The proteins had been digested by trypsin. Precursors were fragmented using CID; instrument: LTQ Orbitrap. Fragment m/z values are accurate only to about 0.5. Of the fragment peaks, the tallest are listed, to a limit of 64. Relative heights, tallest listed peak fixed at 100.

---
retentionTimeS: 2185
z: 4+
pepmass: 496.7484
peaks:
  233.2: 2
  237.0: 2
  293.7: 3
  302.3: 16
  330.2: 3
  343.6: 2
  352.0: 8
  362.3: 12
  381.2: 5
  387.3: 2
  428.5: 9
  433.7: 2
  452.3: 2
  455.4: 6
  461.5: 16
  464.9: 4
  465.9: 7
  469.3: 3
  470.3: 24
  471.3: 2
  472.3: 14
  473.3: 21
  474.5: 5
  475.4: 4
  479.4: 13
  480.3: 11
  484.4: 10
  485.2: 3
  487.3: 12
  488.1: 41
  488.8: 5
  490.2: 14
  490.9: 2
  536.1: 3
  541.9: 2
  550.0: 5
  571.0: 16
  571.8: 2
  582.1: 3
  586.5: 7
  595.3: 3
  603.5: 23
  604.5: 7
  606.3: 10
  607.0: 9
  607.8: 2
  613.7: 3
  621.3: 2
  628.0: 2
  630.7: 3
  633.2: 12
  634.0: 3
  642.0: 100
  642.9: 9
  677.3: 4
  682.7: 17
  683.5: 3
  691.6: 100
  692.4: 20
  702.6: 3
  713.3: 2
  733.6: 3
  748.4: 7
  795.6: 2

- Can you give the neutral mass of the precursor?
  1982.964 Da, from (m/z − 1.00728) × 4.

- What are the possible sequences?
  {"QYC[Carbamidomethyl]HTHEAALAVIQSQK": 0.99}

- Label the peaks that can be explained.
  y5^2: 302.3
y3: 362.3
b11^3: 428.5
b3: 452.3
b12^3: 461.5
y4-H2O: 472.3
y4-NH3: 473.3
y9^2: 479.4
y4: 490.2
y5: 603.5
y5+i: 604.5
b10^2: 606.3
b11-H2O^2: 633.2
b11^2: 642.0
b12^2: 691.6
y6: 702.6

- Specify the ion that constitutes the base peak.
  The annotation at m/z 691.6 is b12^2, which stands for the first 12 residues (QYCHTHEAALAV), charge 2+.